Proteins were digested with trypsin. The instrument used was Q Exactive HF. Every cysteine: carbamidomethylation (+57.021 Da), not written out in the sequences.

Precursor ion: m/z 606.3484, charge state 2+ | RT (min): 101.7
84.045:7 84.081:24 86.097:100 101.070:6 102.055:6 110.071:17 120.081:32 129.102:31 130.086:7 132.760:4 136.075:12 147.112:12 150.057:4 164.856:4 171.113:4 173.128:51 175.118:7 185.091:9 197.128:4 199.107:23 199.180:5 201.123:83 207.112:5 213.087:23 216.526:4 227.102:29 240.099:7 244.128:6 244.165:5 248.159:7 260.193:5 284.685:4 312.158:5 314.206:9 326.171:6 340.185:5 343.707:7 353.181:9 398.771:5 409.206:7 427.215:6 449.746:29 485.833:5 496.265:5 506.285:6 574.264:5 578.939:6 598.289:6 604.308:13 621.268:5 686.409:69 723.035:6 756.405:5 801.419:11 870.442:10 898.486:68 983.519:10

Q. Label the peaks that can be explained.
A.
Imm-L/I: 86.097
b2: 201.123
y6: 686.409
y8: 898.486
a2: 173.128
y1-H2O: 129.102
y8^2+: 449.746
Imm-K-NH3: 84.081
int(PD): 213.087
y1: 147.112
int(PD-CO): 185.091
b3: 314.206
y1-NH3: 130.086
Imm-E-H2O: 84.045
int(PDPV): 409.206
y6^2+: 343.707
int(LPD): 326.171
Imm-E: 102.055
y9^2+: 506.285
int(PVET): 427.215
y2: 260.193
int(PV): 197.128

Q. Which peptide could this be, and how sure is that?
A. SLLPDPVETLK (0.99)

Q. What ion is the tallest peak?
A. m/z 86.097, ion Imm-L/I, the immonium ion of leucine or isoleucine.

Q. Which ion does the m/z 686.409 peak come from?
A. m/z 686.409 is assigned as y6, that is, the last 6 residues (PVETLK), charge 1+.

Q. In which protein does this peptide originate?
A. Thiazole synthase (thiG, A0ABM5LUS8), residues 105 to 115.

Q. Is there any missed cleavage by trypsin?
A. No.